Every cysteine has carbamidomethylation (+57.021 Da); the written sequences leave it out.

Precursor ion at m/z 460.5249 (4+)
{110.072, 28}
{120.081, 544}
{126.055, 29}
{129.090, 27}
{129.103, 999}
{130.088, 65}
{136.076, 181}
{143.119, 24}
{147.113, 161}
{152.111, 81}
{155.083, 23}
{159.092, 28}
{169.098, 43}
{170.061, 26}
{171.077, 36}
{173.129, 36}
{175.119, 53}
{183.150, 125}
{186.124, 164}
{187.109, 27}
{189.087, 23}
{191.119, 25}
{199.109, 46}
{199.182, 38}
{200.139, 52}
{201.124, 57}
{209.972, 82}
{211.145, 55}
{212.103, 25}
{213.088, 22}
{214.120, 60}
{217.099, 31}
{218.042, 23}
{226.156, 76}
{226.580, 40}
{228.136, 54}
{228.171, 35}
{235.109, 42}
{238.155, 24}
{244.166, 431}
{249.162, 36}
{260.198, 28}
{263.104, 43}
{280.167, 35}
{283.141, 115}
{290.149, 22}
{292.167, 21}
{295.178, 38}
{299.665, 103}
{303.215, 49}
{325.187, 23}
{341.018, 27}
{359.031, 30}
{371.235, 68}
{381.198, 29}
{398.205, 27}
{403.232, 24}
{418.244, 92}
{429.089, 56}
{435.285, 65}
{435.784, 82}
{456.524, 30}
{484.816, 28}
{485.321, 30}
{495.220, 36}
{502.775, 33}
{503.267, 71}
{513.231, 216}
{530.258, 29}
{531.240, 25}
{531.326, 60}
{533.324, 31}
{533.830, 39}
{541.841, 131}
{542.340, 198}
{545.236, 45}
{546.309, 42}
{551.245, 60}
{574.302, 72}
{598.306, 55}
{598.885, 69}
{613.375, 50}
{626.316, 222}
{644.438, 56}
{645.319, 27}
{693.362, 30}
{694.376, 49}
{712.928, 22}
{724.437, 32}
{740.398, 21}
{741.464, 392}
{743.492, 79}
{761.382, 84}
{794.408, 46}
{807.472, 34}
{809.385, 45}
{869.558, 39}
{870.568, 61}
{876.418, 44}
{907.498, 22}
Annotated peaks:
129.103,y1-H2O
741.464,y6
626.316,b6-H2O
513.231,b5-H2O
147.113,y1
541.841,y9++
418.244,y3
152.111,y2++
371.235,y6++
130.088,y1-NH3
435.285,y7++
531.326,y4
303.215,y2
533.830,y9-NH3++ 13C
869.558,y7
724.437,y6-NH3
533.324,y9-NH3++
485.321,y8++ 13C
484.816,y8++
398.205,b4-H2O
531.240,b5
189.087,a2
Likeliest peptide: ESAKDIINVKPLIDRK [0.99]
Precursor mass error: +4.3 ppm | Intensity explained: 38% | Bonds covered: 9 of 15 | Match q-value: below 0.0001 | Measured neutral mass: 1838.070 Da | Order taken from the database: E1-D5, P11-L12

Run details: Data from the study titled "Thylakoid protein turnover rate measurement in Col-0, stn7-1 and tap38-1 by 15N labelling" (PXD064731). The biological source of the sample is Arabidopsis thaliana. Experimental condition: strain: Col-0; genotype: wild type; treatment: 15N metabolic labelling. Peptides were produced with trypsin as the protease. Peptides were fragmented with HCD and the spectra were recorded on Orbitrap Exploris 240.